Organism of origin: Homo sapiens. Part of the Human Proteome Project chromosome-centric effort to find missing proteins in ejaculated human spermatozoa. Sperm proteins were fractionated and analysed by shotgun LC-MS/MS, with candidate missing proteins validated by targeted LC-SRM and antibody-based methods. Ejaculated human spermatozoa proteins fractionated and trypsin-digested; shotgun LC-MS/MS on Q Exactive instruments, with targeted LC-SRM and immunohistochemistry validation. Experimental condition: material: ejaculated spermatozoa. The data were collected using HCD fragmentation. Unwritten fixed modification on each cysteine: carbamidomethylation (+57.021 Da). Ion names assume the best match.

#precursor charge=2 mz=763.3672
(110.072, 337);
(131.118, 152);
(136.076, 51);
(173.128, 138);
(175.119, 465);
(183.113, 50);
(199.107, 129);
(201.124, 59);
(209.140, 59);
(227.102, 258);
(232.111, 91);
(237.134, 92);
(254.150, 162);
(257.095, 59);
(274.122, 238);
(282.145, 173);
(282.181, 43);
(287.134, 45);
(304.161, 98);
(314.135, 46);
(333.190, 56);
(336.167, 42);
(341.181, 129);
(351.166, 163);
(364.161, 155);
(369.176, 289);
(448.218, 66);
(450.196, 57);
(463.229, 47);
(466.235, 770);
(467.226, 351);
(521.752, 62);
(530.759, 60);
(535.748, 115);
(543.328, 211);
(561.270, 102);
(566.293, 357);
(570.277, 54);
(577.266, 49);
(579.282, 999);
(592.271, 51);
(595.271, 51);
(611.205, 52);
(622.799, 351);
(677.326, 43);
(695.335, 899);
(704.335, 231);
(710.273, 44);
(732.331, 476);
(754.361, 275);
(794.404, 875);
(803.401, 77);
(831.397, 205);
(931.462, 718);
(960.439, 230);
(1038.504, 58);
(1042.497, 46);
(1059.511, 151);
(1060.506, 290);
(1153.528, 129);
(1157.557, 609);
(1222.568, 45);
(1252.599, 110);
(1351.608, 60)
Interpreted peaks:
| m/z | ion |
|---|---|
| 175.119 | y1 +R |
| 304.161 | y2 +E |
| 467.226 | y3 +Y |
| 566.293 | y4 +V |
| 695.335 | y5 +E |
| 794.404 | y6 +V |
| 931.462 | y7 +H |
| 1060.506 | y8 +E |
| 530.759 | y8++ |
| 1157.557 | y9 +P |
| 579.282 | y9++ |
| 622.799 | y10++ +S |
| 282.145 | b3 +[-17.0265]-QGL |
| 369.176 | b4 +S |
| 595.271 | b6 +PE |
| 732.331 | b7 +H |
| 831.397 | b8 +V |
| 960.439 | b9 +E |
| 1059.511 | b10 +V |
| 1222.568 | b11 +Y |
| 1351.608 | b12 +E |
| 287.134 | y2-NH3 |
| 450.196 | y3-NH3 |
| 677.326 | y5-H2O |
| 570.277 | y9-H2O++ |
| 351.166 | b4-H2O |
| 448.218 | b5-H2O |
| 577.266 | b6-H2O |
| 254.150 | a3 |
| 341.181 | a4 |
| 704.335 | a7 |
| 803.401 | a8 |
| 754.361 | p-H2O++ |
| 173.128 | internal-LS-CO |
| 183.113 | internal-LS-H2O |
| 199.107 | internal-PE-CO |
| 201.124 | internal-LS |
| 209.140 | internal-HV-CO |
| 227.102 | internal-PE |
| 237.134 | internal-HV |
| 314.135 | internal-SPE |
| 364.161 | internal-PEH |
| 463.229 | internal-PEHV |
| 592.271 | internal-PEHVE |
| 110.072 | imm(H) |
| 136.076 | imm(Y) |
Top candidate: [-17.0265]-QGLSPEHVEVYER, near certain, 99%
Intensity explained: 82%; Cleavages seen: 10 of 12; Organism: Homo sapiens; Measured neutral mass: 1524.720 Da; Stretches of unproven order: Q1-L3